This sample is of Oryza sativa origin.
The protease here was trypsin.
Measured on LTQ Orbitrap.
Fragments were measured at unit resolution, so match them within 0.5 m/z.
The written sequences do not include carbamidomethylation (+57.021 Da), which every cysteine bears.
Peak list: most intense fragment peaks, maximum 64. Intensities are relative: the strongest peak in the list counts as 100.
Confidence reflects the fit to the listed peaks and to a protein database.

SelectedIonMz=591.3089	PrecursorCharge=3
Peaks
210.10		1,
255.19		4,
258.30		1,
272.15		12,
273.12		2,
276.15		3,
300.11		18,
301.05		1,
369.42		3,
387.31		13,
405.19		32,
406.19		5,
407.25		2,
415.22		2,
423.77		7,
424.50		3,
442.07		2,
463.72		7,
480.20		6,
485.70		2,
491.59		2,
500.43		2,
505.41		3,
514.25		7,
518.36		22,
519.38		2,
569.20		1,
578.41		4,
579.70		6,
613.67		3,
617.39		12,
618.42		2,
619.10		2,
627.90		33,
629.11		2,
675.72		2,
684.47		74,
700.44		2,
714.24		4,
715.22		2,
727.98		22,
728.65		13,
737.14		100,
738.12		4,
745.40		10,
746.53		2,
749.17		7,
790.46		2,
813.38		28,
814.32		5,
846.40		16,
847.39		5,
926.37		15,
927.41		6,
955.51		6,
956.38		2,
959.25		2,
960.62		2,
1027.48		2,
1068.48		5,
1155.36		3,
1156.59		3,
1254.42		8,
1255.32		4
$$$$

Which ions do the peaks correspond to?
y2 (276.15); y3 (405.19); y4 (518.36); y5 (617.39); y6 (745.40); y7 (846.40); y7(2+) (423.77); y8(2+) (480.20); y13(2+) (737.14); b2 (300.11); b6 (714.24); b8 (926.37); b8(2+) (463.72); b9 (1027.48); b9(2+) (514.25); b10 (1155.36); b11(2+) (627.90); b12(2+) (684.47); b13(2+) (749.17); y3-H2O (387.31); y10-NH3 (1156.59); y13-H2O(2+) (727.98); b9-H2O(2+) (505.41); a2 (272.15); b7 or b14(2+) (813.38); y3 iso1 (406.19); y4 iso1 (519.38); y5 iso1 (618.42); y6 iso1 (746.53); y7 iso1 (847.39); b8 iso1 (927.41)

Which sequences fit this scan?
{"WIPDSDVITQVIEEK": 0.99}